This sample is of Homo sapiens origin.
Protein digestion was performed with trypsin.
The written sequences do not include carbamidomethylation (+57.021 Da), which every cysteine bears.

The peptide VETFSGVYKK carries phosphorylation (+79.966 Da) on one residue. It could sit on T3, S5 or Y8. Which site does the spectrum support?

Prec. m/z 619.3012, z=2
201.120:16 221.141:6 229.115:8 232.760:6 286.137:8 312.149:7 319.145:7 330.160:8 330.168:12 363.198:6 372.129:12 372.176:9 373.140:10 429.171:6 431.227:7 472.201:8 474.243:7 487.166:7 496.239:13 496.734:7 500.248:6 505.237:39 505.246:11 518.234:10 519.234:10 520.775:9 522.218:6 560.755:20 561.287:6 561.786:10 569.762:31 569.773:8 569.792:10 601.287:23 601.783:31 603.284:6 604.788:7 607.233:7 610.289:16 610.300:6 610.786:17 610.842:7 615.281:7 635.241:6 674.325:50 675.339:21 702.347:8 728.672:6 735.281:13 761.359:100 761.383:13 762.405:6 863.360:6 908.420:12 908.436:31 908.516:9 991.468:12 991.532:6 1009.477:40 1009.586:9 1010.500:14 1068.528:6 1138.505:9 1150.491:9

The peptide is VETFSGVY(ph)KK, with the modification on Y8. Y8 fits y3 at 518.234 and y5 at 674.325; the alternative, S5, fails to. Compatible with b3 at 330.168, y5 at 674.325 and y6 at 761.359: Y8. Not compatible: T3.

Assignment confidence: 99%
Explained peaks: a2 = 201.120, b2 = 229.115, b3-H2O = 312.149, b3 = 330.168, int(Y(ph)K) = 372.129, y6-H2O^2 = 372.176, y8-H2O^2 = 496.239, y8-NH3^2 = 496.734, y8^2 = 505.237, y3 = 518.234, y9-H2O^2 = 560.755, y9^2 = 569.762, b6-H2O = 603.284, parent-H2O^2 = 610.289, parent-NH3^2 = 610.786, y5 = 674.325, b7-H2O = 702.347, y6 = 761.359, y7 = 908.420, y8-H2O = 991.468, y8 = 1009.477, y9 = 1138.505